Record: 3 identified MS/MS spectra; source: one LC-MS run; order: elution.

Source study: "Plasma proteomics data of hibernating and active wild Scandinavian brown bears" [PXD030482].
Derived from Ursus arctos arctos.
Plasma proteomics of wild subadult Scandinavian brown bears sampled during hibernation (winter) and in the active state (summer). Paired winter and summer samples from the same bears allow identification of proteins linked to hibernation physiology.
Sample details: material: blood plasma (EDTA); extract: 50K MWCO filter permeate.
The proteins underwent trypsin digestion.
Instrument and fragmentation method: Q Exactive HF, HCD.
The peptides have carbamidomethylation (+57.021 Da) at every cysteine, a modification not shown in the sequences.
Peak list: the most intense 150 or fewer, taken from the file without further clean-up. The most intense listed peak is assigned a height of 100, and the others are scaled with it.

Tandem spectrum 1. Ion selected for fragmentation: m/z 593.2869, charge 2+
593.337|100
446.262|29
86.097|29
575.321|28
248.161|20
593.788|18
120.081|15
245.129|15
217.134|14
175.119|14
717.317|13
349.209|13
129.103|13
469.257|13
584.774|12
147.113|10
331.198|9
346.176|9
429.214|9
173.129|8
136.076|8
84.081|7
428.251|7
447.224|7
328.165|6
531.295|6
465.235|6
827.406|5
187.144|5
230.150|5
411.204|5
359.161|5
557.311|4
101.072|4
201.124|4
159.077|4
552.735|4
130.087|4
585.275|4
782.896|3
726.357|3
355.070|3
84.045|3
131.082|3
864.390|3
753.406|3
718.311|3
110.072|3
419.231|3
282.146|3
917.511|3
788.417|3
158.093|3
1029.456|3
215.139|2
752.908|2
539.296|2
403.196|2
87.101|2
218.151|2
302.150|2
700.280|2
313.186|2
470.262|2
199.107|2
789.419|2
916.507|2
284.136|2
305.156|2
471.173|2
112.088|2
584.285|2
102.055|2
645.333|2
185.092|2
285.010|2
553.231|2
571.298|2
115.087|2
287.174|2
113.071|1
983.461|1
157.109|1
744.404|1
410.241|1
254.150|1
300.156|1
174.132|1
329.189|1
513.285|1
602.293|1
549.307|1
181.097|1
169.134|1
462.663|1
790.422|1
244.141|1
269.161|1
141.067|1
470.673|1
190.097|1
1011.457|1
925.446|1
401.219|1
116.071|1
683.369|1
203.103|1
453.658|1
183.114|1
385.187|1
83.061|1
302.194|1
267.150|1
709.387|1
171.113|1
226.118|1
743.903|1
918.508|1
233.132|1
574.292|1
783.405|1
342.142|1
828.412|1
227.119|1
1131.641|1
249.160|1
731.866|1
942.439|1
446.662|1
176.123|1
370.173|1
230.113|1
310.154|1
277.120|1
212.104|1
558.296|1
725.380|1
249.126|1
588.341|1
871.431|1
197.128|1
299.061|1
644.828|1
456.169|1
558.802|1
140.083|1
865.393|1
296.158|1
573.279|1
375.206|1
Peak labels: 175.119 (y1+ +R), 469.257 (y3+ +FF), 584.285 (y4+ +D), 827.406 (y7+ +GSV), 942.439 (y8+ +D), 1029.456 (y9+ +S), 244.141 (b2+ +RS), 602.293 (b6+), 717.317 (b7+ +D), 359.161 (b7++), 864.390 (b8+ +F), 1011.457 (b9+ +F), 157.109 (y1-H2O+), 158.093 (y1-NH3+), 342.142 (b3-NH3+), 574.292 (a6+), 983.461 (a9+), 584.774 (precursor-NH3++), 112.088 (Imm-R-NH3), 120.081 (Imm-F), 176.123 (y1+ iso1), 470.262 (y3+ iso1), 585.275 (precursor-NH3++ iso1), 828.412 (y7+ iso1), 865.393 (b8+ iso1)
Best hit: RSDGSVDFFR
How sure: almost certain

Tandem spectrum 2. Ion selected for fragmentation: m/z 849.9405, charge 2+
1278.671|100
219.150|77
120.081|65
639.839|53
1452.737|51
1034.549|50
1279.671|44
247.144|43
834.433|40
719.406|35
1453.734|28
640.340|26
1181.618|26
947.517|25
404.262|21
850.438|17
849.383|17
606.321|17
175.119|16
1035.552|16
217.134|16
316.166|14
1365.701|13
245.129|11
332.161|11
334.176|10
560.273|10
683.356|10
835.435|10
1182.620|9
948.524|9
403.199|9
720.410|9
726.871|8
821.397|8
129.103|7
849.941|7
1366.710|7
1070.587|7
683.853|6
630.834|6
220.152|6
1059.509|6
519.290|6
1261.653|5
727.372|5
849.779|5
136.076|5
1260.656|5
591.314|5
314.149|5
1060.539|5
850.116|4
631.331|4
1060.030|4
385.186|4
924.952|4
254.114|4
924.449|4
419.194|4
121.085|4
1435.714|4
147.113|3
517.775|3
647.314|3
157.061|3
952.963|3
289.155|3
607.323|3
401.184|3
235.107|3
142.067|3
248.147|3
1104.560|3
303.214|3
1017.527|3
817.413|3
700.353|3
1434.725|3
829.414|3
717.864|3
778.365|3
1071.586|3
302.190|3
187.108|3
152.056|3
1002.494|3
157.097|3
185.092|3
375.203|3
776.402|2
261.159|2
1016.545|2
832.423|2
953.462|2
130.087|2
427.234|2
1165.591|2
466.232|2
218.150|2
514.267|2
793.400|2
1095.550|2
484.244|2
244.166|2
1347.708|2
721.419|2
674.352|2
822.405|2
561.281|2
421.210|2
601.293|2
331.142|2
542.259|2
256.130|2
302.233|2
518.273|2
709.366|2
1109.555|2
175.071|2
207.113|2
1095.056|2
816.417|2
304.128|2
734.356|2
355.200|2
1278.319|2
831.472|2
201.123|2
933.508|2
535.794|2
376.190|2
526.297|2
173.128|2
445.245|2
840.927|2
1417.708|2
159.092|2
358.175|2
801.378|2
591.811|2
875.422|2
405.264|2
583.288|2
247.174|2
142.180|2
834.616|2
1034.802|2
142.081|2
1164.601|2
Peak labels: 175.119 (y1+ +R), 303.214 (y2+ +K), 404.262 (y3+ +T), 519.290 (y4+ +D), 606.321 (y5+ +S), 719.406 (y6+ +L), 834.433 (y7+ +D), 947.517 (y8+ +L), 1034.549 (y9+ +S), 517.775 (y9++), 1181.618 (y10+ +F), 591.314 (y10++), 1278.671 (y11+ +P), 639.839 (y11++), 1365.701 (y12+ +S), 683.356 (y12++), 1452.737 (y13+ +S), 726.871 (y13++), 776.402 (y14++ +V), 247.144 (b2+ +FV), 334.176 (b3+ +S), 421.210 (b4+ +S), 816.417 (y7-H2O+), 817.413 (y7-NH3+), 1016.545 (y9-H2O+), 1017.527 (y9-NH3+), 1164.601 (y10-NH3+), 1260.656 (y11-H2O+), 1261.653 (y11-NH3+), 630.834 (y11-H2O++), 674.352 (y12-H2O++), 1434.725 (y13-H2O+), 1435.714 (y13-NH3+), 717.864 (y13-H2O++), 316.166 (b3-H2O+), 403.199 (b4-H2O+), 647.314 (b6-H2O+), 734.356 (b7-H2O+), 219.150 (a2+), 840.927 (precursor-H2O++), 849.941 (precursor++), 157.061 (SS-H2O internal), 157.097 (SP-CO internal), 173.128 (SL-CO internal), 175.071 (SS internal), 185.092 (SP internal), 187.108 (VS internal), 201.123 (SL internal), 207.113 (FS-CO internal), 217.134 (PF-CO internal), 235.107 (FS internal), 245.129 (PF internal), 314.149 (SPF-H2O internal), 332.161 (SPF internal), 419.194 (SSPF internal), 445.245 (PFSL internal), 560.273 (PFSLD internal), 120.081 (Imm-F), 121.085 (Imm-F iso1), 220.152 (a2+ iso1), 248.147 (b2+ iso1), 405.264 (y3+ iso1), 518.273 (y9++ iso1), 561.281 (PFSLD internal iso1), 591.811 (y10++ iso1), 607.323 (y5+ iso1), 631.331 (y11-H2O++ iso1), 640.340 (y11++ iso1), 683.853 (y12++ iso1), 720.410 (y6+ iso1), 721.419 (y6+ iso2), 727.372 (y13++ iso1), 835.435 (y7+ iso1), 948.524 (y8+ iso1), 1035.552 (y9+ iso1), 1182.620 (y10+ iso1), 1279.671 (y11+ iso1), 1366.710 (y12+ iso1), 1453.734 (y13+ iso1)
Best hit: FVSSPFSLDLSDTKR
How sure: almost certain

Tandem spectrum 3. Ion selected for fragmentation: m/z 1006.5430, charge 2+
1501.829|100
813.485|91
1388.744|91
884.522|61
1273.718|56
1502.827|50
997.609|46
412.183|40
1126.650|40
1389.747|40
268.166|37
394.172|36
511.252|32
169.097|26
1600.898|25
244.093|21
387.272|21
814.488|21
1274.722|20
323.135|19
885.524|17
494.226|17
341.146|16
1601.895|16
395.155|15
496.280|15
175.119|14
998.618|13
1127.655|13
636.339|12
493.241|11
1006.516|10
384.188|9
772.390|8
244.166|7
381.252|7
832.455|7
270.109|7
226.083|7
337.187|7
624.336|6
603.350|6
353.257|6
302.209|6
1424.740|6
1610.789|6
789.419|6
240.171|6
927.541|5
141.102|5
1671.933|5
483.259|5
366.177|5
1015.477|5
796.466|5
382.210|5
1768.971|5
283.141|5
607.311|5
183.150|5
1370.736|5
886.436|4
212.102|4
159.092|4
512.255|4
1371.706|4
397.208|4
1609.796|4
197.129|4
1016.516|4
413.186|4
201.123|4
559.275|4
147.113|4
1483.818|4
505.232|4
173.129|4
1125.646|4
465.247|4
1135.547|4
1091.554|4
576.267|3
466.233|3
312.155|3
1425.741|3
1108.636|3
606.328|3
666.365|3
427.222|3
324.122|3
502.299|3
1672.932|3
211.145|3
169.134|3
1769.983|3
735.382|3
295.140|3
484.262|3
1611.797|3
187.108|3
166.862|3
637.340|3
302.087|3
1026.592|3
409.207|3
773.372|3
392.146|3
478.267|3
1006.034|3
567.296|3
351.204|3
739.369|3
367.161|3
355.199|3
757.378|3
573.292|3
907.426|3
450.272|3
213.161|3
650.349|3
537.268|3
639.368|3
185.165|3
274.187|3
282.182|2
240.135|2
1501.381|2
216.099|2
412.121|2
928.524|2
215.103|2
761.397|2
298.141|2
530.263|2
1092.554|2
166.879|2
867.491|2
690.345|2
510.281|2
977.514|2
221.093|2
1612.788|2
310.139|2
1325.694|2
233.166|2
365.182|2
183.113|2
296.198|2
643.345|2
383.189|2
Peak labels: 175.119 (y1+ +R), 274.187 (y2+ +V), 387.272 (y3+ +L), 502.299 (y4+ +D), 603.350 (y5+ +T), 813.485 (y7+ +PI), 884.522 (y8+ +A), 997.609 (y9+ +L), 1126.650 (y10+ +E), 1273.718 (y11+ +F), 1388.744 (y12+ +D), 1501.829 (y13+ +I), 1600.898 (y14+ +V), 1671.933 (y15+ +A), 244.093 (b2+ +EN), 341.146 (b3+ +P), 412.183 (b4+ +A), 511.252 (b5+ +V), 624.336 (b6+ +I), 739.369 (b7+ +D), 886.436 (b8+ +F), 1015.477 (b9+ +E), 867.491 (y8-NH3+), 1108.636 (y10-H2O+), 1370.736 (y12-H2O+), 1483.818 (y13-H2O+), 226.083 (b2-H2O+), 323.135 (b3-H2O+), 324.122 (b3-NH3+), 394.172 (b4-H2O+), 395.155 (b4-NH3+), 493.241 (b5-H2O+), 494.226 (b5-NH3+), 606.328 (b6-H2O+), 607.311 (b6-NH3+), 216.099 (a2+), 384.188 (a4+), 483.259 (a5+), 141.102 (PA-CO internal), 169.097 (PA internal), 183.150 (PI-CO internal), 185.165 (VI-CO internal), 211.145 (PI internal), 212.102 (NP internal), 213.161 (VI internal), 268.166 (PAV internal), 282.182 (LAP internal), 283.141 (NPA internal), 381.252 (PAVI internal), 382.210 (NPAV internal), 392.146 (DFE internal), 427.222 (PITD internal), 496.280 (PAVID internal), 505.232 (IDFE internal), 639.368 (PITDLV internal), 643.345 (PAVIDF internal), 413.186 (b4+ iso1), 484.262 (a5+ iso1), 512.255 (b5+ iso1), 814.488 (y7+ iso1), 885.524 (y8+ iso1), 998.618 (y9+ iso1), 1127.655 (y10+ iso1), 1274.722 (y11+ iso1), 1389.747 (y12+ iso1), 1502.827 (y13+ iso1), 1601.895 (y14+ iso1), 1672.932 (y15+ iso1)
Best hit: ENPAVIDFELAPITDLVR
How sure: almost certain